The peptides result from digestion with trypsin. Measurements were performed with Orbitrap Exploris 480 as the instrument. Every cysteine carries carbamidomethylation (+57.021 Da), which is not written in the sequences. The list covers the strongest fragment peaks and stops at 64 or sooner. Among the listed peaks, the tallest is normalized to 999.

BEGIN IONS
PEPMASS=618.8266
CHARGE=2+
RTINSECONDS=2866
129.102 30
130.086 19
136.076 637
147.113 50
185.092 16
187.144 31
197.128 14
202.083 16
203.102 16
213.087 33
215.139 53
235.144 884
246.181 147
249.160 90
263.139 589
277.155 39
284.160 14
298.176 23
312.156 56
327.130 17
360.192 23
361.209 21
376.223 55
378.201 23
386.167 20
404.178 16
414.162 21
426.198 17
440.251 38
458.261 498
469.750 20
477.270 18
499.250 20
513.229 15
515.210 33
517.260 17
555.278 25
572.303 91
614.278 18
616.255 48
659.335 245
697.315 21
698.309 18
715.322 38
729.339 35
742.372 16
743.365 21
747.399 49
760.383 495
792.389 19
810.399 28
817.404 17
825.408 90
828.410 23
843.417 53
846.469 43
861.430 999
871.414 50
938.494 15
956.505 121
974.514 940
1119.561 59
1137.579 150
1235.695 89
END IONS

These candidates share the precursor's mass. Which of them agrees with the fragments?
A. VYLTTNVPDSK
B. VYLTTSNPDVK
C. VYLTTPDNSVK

Choice B (VYLTTSNPDVK).

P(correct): 0.99
Identified fragments:
| m/z | ion |
|---|---|
| 147.113 | y(1) |
| 246.181 | y(2) |
| 361.209 | y(3) |
| 458.261 | y(4) |
| 572.303 | y(5) |
| 659.335 | y(6) |
| 760.383 | y(7) |
| 861.430 | y(8) |
| 974.514 | y(9) |
| 1137.579 | y(10) |
| 263.139 | b(2) |
| 376.223 | b(3) |
| 477.270 | b(4) |
| 129.102 | y(1)-H2O |
| 130.086 | y(1)-NH3 |
| 440.251 | y(4)-H2O |
| 555.278 | y(5)-NH3 |
| 742.372 | y(7)-H2O |
| 843.417 | y(8)-H2O |
| 956.505 | y(9)-H2O |
| 1119.561 | y(10)-H2O |
| 235.144 | a(2) |
| 185.092 | PD-CO internal |
| 187.144 | LT-CO internal |
| 197.128 | LT-H2O internal |
| 202.083 | SN internal |
| 203.102 | TT internal |
| 213.087 | PD internal |
| 215.139 | LT internal |
| 249.160 | YL-CO internal |
| 277.155 | YL internal |
| 312.156 | PDV internal |
| 327.130 | NPD internal |
| 360.192 | YLT-H2O internal |
| 378.201 | YLT internal |
| 404.178 | TTSN internal |
| 414.162 | SNPD internal |
| 426.198 | NPDV internal |
| 136.076 | imm(Y) |